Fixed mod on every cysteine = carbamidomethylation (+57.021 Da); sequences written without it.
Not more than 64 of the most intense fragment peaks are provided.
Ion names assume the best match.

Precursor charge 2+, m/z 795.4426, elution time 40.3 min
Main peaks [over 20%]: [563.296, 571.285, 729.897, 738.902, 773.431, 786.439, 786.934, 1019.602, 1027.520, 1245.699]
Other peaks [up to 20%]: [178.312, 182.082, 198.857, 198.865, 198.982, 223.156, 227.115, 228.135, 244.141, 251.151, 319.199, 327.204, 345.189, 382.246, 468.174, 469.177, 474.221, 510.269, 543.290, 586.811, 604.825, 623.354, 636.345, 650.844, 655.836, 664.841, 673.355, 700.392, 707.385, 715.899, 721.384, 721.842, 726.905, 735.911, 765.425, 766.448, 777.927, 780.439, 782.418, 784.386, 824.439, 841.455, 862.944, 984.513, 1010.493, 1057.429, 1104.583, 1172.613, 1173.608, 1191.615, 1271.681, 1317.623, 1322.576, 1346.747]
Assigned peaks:
int. HL-CO 223.156
b2-NH3 227.115
b2 244.141
int. HL 251.151
b3 345.189
y3 382.246
a5 543.290
b5 571.285
b11 2+ 604.825
y11 2+ 623.354
b12-NH3 2+ 664.841
b12 2+ 673.355
b13-NH3 2+ 721.384
b13 2+ 729.897
y7 766.448
prec-H2O 2+ 786.439
prec-NH3 2+ 786.934
b7 824.439
y9 1019.602
b10-NH3 1104.583
b11-NH3 1191.615
y11 1245.699
y12 1346.747
Peptide call: SRTPEPRPSLSHLL (prob. 0.99)
Mods: none
Molecular formula: C69H116N22O21
Calculated mass: 1588.8685 Da
Precursor mass error: +1.3 ppm
Backbone bonds with an ion: 7 of 13
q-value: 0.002
Species: Homo sapiens
Measured neutral mass: 1588.871 Da
Stretches of unproven order: S1-R2, P4-E5, P6-R7, P8-S11

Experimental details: The sample comes from Homo sapiens. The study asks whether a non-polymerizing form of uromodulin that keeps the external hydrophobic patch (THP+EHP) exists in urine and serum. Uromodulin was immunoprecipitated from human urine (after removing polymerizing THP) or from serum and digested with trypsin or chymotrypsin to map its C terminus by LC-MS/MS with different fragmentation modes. Proteins were subjected to digestion with chymotrypsin. MS2 fragmentation method: HCD.